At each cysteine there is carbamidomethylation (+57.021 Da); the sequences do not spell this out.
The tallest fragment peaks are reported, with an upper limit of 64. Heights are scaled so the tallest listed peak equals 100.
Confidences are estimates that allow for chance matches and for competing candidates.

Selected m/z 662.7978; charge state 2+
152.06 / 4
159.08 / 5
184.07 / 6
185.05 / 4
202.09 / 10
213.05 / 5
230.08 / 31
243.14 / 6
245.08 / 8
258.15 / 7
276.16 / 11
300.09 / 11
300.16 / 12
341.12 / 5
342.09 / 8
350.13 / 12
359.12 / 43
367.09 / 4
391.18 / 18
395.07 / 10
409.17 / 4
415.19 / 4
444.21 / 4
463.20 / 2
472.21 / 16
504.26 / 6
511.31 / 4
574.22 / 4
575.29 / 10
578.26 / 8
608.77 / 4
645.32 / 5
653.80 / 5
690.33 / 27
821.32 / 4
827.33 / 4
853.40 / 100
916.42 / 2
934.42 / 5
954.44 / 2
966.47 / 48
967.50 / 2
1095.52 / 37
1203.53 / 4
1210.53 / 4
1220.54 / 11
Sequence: NDEIYDALDEK
Chance of being right: 0.99
Precursor error: -1.5 ppm; Intensity explained: 78%; Bonds covered: 9 of 10; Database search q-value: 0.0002; Protein match: Bifunctional bis(5'-adenosyl)-triphosphatase/adenylylsulfatase FHIT (FHIT, F4KEV7); Protein positions: 135-145; Taxon: Arabidopsis thaliana
Interpreted peaks: 276.16 is y2 | 391.18 is y3 | 504.26 is y4 | 575.29 is y5 | 690.33 is y6 | 853.40 is y7 | 966.47 is y8 | 1095.52 is y9 | 1210.53 is y10 | 230.08 is b2 | 359.12 is b3 | 472.21 is b4 | 821.32 is b7 | 934.42 is b8 | 258.15 is y2-18 | 213.05 is b2-17 | 342.09 is b3-17 | 916.42 is b8-18 | 202.09 is a2 | 653.80 is precursor-18^2+ | 300.16 is int DAL | 350.13 is int YDA

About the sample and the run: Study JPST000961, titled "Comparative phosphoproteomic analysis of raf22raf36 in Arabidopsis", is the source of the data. The material is from Arabidopsis thaliana. The proteins underwent trypsin digestion. The peptides were measured on TripleTOF 5600.